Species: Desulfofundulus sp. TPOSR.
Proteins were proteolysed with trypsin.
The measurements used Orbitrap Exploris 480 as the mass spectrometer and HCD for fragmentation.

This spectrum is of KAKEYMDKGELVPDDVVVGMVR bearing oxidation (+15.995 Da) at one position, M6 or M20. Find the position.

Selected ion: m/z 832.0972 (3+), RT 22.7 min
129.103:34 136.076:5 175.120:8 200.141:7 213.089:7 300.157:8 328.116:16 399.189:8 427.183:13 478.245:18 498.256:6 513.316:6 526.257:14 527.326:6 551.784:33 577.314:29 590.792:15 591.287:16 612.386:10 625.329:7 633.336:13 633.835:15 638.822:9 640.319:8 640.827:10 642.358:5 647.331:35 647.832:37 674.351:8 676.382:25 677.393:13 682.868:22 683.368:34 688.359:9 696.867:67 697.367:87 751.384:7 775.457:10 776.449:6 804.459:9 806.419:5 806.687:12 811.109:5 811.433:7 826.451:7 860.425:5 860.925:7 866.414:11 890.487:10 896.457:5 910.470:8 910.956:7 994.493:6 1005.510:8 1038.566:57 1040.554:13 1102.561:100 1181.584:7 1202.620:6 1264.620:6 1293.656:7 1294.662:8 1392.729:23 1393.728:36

It is M20, and not M6, that fits b11++ at 647.331, b12++ at 696.867 and y10 at 1102.561. The site is M20, and the peptide is written KAKEYMDKGELVPDDVVVGM(ox)VR.

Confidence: 99%
Peak identities: {"136.076": "Imm-Y", "175.120": "y1", "200.141": "b2", "213.089": "internal PD", "300.157": "internal GEL", "328.116": "internal PDD", "427.183": "internal VPDD", "478.245": "y4", "513.316": "y5-CH4SO", "526.257": "internal PDDVV", "551.784": "y10++", "577.314": "y5", "590.792": "b10++", "612.386": "y6-CH4SO", "638.822": "b11-NH3++", "647.331": "b11++", "647.832": "b11++ isotope", "676.382": "y6", "688.359": "b12-NH3++", "696.867": "b12++", "697.367": "b12++ isotope", "751.384": "b6", "775.457": "y7", "806.419": "y15-NH3++", "860.425": "b15++", "860.925": "b15++ isotope", "866.414": "b7", "890.487": "y8", "994.493": "b8", "1005.510": "y9", "1038.566": "y10-CH4SO", "1102.561": "y10", "1293.656": "b11", "1294.662": "b11 isotope", "1392.729": "b12", "1393.728": "b12 isotope"}